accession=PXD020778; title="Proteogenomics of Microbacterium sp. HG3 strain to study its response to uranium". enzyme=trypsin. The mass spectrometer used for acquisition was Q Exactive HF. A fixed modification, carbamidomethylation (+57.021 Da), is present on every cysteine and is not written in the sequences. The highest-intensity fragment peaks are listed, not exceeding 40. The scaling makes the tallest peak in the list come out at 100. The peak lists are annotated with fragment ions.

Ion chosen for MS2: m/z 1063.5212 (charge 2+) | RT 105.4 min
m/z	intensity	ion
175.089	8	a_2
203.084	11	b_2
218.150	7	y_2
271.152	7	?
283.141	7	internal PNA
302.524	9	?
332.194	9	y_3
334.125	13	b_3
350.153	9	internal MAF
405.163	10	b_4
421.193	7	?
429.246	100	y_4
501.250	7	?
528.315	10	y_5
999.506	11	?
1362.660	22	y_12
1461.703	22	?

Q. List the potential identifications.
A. AMMAFLVDAYVEEQVPNAK
Match probability: 99%

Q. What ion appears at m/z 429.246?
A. The peak at m/z 429.246 belongs to y_4, i.e. the last 4 residues (PNAK), charge 1+.

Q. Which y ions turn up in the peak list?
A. y2, y3, y4, y5 and y12.

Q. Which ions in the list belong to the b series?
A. b2, b3 and b4.